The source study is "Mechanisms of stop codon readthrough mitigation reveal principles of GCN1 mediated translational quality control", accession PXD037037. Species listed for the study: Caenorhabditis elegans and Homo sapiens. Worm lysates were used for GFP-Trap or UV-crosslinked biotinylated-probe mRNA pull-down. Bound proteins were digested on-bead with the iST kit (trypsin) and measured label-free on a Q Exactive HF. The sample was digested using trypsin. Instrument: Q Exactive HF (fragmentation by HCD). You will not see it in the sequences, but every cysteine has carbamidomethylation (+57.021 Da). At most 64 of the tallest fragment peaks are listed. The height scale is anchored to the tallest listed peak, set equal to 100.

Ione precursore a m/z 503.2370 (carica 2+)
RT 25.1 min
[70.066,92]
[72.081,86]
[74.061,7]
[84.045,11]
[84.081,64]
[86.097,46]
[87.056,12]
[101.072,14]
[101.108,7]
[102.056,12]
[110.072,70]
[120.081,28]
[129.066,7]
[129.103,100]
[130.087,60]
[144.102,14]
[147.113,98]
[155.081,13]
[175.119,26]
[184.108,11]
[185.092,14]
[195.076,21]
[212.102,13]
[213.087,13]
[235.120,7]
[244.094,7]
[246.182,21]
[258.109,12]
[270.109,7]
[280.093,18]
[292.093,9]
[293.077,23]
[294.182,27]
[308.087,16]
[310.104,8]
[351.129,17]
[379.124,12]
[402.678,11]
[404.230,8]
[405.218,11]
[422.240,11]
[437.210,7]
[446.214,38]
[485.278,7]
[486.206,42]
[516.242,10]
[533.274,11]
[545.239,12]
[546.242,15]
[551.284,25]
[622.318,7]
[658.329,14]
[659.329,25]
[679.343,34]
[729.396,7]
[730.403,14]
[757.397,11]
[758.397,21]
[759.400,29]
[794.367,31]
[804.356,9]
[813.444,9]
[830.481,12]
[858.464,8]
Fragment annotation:
y1: 147.113
y2: 294.182
y3: 422.240
y4: 551.284
y5: 622.318
y6: 679.343
y7: 794.367
y8^2+: 446.214
b2: 212.102
y1-H2O: 129.103
y1-NH3: 130.087
y3-H2O: 404.230
y3-NH3: 405.218
y4-H2O: 533.274
y8-H2O^2+: 437.210
b2-NH3: 195.076
b3-NH3: 310.104
a1: 87.056
a2: 184.108
int DGA: 244.094
int GAE: 258.109
int PDG: 270.109
imm(P): 70.066
imm(E-H2O): 84.045
imm(K-NH3): 84.081
imm(Q): 101.072
imm(K): 101.108
imm(E): 102.056
imm(F): 120.081
Sequences that fit:
* NPDGAEQFK (0.99)
Calculated mass: 1004.4563 Da
Bond coverage: 8 of 8
Species: Caenorhabditis elegans
Neutral mass: 1004.459 Da
Residues the ladder does not order: none